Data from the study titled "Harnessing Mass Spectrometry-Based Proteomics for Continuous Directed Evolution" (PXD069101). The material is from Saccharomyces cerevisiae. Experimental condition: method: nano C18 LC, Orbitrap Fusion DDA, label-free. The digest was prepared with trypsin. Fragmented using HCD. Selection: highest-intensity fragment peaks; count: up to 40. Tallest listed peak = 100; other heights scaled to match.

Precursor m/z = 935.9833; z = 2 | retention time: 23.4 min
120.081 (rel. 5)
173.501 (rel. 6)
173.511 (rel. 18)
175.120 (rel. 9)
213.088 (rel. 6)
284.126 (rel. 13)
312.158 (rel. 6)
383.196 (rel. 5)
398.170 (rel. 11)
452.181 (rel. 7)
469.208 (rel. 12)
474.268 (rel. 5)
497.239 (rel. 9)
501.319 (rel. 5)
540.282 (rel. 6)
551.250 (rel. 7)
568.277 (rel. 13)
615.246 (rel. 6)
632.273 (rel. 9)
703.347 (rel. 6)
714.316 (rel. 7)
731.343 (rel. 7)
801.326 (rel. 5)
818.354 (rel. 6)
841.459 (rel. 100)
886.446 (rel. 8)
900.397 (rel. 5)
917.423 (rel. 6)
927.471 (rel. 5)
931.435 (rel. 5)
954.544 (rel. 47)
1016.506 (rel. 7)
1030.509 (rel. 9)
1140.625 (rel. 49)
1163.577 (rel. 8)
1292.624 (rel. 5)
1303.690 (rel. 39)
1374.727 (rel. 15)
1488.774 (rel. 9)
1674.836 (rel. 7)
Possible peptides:
* VPDANAYWLPNENVIR: very strong, 99%
Theoretical neutral mass: 1869.9373 Da; Mass error: +7.9 ppm; Explained intensity: 84%; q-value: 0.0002; Species: Saccharomyces cerevisiae; Order not fixed by the main ion series: P10-E12, N13-I15
Assignments: 175.120 y(1), 213.088 internal PD, 284.126 internal PDA, 312.158 b(3), 383.196 b(4), 398.170 internal PDAN, 469.208 internal PDANA, 497.239 b(5), 501.319 y(4), 540.282 a(6), 551.250 b(6)-NH3, 568.277 b(6), 632.273 internal PDANAY, 703.347 a(7), 714.316 b(7)-NH3, 731.343 b(7), 841.459 y(7), 886.446 y(15)²⁺, 900.397 b(8)-NH3, 917.423 b(8), 927.471 prec-NH3²⁺, 954.544 y(8), 1030.509 b(9), 1140.625 y(9), 1303.690 y(10), 1374.727 y(11), 1488.774 y(12), 1674.836 y(14)